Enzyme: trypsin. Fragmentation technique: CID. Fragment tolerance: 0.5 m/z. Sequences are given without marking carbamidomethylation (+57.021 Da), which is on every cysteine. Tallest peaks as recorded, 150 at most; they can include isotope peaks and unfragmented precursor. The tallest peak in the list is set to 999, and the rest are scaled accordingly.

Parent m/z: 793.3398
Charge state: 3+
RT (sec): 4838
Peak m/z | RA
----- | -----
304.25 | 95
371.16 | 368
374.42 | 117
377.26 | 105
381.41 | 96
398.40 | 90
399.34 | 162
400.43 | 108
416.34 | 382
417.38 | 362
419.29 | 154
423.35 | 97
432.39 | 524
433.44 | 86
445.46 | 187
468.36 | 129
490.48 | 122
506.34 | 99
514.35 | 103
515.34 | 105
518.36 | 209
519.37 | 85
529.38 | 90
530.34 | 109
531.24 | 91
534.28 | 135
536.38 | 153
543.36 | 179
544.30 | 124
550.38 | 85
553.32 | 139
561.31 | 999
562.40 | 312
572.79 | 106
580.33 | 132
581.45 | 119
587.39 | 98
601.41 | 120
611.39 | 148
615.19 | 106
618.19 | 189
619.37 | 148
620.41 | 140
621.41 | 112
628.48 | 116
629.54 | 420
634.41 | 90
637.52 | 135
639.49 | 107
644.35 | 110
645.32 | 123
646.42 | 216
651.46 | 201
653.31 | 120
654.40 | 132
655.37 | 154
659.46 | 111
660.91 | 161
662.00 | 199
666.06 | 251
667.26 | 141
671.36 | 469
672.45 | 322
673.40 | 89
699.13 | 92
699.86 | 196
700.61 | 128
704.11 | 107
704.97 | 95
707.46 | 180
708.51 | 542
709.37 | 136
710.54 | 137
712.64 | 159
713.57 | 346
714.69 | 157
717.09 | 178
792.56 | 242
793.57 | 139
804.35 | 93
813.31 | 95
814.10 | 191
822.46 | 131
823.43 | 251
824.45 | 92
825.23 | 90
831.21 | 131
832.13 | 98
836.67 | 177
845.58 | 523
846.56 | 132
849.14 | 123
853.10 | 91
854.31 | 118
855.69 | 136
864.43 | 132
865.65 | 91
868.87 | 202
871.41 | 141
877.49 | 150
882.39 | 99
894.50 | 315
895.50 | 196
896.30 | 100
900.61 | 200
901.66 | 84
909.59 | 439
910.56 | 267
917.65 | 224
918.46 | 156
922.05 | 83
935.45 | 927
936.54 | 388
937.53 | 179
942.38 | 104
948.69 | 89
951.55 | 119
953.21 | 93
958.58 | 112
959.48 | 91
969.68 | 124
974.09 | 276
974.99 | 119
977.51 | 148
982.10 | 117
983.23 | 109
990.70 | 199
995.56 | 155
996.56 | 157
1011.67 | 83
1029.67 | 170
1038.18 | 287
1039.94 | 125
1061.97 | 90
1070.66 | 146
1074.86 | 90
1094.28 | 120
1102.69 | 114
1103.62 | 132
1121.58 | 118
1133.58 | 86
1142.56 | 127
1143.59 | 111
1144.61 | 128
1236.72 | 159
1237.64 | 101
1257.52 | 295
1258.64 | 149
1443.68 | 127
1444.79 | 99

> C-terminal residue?
R = arginine.

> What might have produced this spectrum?
IGEVHDGDATM[+15.9949]DWM[+15.9949]VQEQER, confident

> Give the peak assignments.
304.25 = y2 | 432.39 = y3 | 561.31 = y4 | 935.45 = y7 | 1121.58 = y8 | 864.43 = y14(2+) | 922.05 = y15(2+) | 990.70 = y16(2+) | 399.34 = b4 | 536.38 = b5 | 651.46 = b6 | 708.51 = b7 | 823.43 = b8 | 894.50 = b9 | 995.56 = b10 | 1142.56 = b11 | 1257.52 = b12 | 629.54 = b12(2+) | 1443.68 = b13 | 845.58 = b15(2+) | 909.59 = b16(2+) | 974.09 = b17(2+) | 1038.18 = b18(2+) | 1102.69 = b19(2+) | 543.36 = y4-H2O | 671.36 = y5-H2O | 518.36 = b5-H2O | 713.57 = b13-H2O(2+) | 433.44 = y3 iso1 | 519.37 = b5-H2O iso1 | 562.40 = y4 iso1 | 709.37 = b7 iso1 | 824.45 = b8 iso1 | 895.50 = b9 iso1 | 936.54 = y7 iso1 | 1143.59 = b11 iso1 | 1258.64 = b12 iso1 | 1444.79 = b13 iso1

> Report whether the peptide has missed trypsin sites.
No site was missed.

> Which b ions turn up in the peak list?
b4, b5, b6, b7, b8, b9, b10, b11, b12, b13, b15, b16, b17, b18 and b19.

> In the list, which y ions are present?
y2, y3, y4, y7, y8, y14, y15 and y16.